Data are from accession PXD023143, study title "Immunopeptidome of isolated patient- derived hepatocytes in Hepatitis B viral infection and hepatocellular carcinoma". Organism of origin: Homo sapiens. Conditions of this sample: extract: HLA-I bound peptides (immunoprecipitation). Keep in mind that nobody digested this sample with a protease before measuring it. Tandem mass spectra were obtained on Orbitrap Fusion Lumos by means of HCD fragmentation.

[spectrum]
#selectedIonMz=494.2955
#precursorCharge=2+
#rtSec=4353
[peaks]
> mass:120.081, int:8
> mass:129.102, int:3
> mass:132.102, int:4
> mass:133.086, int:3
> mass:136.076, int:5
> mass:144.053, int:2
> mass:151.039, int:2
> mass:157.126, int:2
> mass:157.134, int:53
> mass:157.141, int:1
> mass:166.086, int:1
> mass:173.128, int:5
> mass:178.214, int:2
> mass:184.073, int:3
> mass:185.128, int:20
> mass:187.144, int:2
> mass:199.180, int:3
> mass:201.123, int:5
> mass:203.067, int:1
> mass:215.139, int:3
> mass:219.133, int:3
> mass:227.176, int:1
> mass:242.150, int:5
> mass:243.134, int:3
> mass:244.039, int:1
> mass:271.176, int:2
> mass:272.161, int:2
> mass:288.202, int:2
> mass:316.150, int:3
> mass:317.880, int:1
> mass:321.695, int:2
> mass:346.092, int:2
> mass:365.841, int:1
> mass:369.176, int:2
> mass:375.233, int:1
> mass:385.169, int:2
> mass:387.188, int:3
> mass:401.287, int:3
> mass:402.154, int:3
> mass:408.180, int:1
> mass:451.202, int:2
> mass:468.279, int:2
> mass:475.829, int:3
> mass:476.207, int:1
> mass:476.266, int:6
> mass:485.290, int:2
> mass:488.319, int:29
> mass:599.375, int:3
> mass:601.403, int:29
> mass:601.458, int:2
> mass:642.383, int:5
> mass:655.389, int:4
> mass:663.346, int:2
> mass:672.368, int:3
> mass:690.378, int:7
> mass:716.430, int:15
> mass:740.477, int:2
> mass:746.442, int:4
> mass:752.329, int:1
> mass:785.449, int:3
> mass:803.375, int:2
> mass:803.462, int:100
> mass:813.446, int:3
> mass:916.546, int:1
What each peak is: y1 at 132.102, y2 at 288.202, y3 at 375.233, y4 at 488.319, y5 at 601.403, y6 at 716.430, y7 at 803.462, y8 at 916.546, b2 at 185.128, b3 at 272.161, b4 at 387.188, y2-17 at 271.176, y7-18 at 785.449, b4-18 at 369.176, a2 at 157.134, parent-18(2+) at 485.290, LS-28 internal at 173.128, LL-28 internal at 199.180, LS internal at 201.123, SD internal at 203.067, LL internal at 227.176, LSD internal at 316.150
Proposed peptides: {"ALSDLLSRL": 0.99}
PTMs: none
Elemental formula: C43H78N12O14
Precursor error: +0.4 ppm
Explained intensity: 71%
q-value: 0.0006
From protein: Protein furry homolog (FRY, Q5TBA9)
Residues: 1885-1893